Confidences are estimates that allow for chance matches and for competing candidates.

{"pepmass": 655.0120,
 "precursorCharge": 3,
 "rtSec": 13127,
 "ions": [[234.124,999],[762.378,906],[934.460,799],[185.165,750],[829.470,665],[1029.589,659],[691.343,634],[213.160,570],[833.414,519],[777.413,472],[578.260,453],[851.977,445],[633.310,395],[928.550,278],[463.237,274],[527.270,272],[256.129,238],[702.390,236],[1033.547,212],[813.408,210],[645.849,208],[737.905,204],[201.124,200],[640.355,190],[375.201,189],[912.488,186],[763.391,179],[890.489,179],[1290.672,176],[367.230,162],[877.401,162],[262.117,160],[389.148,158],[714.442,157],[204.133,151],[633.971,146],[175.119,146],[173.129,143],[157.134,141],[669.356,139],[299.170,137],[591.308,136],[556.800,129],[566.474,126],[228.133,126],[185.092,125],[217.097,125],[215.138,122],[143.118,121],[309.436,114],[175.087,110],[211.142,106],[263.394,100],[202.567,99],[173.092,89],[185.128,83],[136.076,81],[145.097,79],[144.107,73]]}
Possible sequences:
* VLGFSEPTVVTAALN(deam)C(cam)VGK (0.99)
Modifications: deamidation on N15 and carbamidomethylation on C16
Calculated monoisotopic mass: 1962.0132 Da
Mass error: +0.5 ppm
Precursor neutral mass: 1962.014 Da
Interpreted peaks:
m/z 185.165: a2
m/z 204.133: y2
m/z 213.160: b2
m/z 389.148: internal LN(deam)C(cam)
m/z 463.237: y4
m/z 578.260: y5
m/z 691.343: y6
m/z 762.378: y7
m/z 813.408: b8-H2O
m/z 833.414: y8
m/z 912.488: b9-H2O
m/z 934.460: y9
m/z 1033.547: y10

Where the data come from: Sample source (organism): Homo sapiens. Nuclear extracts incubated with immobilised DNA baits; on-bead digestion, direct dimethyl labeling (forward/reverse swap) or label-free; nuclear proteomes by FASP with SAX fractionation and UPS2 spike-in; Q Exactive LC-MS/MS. Conditions of this sample: strain: K562; treatment: none (nuclear proteome); extract: nuclear extract, FASP digest; method: label-free, SAX fractionation; fraction: SAX pH 6. Digestion: trypsin. Tandem mass spectra were obtained by HCD.